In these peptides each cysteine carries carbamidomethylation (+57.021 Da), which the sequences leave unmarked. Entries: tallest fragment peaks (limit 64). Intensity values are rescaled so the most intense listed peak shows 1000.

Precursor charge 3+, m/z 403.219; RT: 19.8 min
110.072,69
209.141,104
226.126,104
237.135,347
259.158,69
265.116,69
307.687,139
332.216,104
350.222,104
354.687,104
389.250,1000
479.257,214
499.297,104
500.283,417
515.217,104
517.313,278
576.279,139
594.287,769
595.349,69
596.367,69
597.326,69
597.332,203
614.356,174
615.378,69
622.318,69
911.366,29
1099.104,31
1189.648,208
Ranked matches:
1. HVLEDPQTLR, 0.99
Molecular formula: C52H86N16O17; Matched intensity: 79%; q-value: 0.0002; Protein's organism: Cicer arietinum; Residues whose order the peaks leave open: H1-V2, T8-R10
Fragment ions: 389.250 is y3; 517.313 is y4; 259.158 is y4^2; 614.356 is y5; 307.687 is y5^2; 237.135 is b2; 350.222 is b3; 479.257 is b4; 594.287 is b5; 499.297 is y4-18; 500.283 is y4-17; 597.332 is y5-17; 576.279 is b5-18; 209.141 is a2; 110.072 is imm. H

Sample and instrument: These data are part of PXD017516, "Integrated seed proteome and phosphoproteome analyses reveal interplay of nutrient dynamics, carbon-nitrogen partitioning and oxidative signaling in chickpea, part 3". The biological source of the sample is Cicer arietinum. Sample details: material: seed; extract: TiO2 phosphopeptide enrichment. The enzyme used for digestion was trypsin. Mass spectrometer: TripleTOF 6600.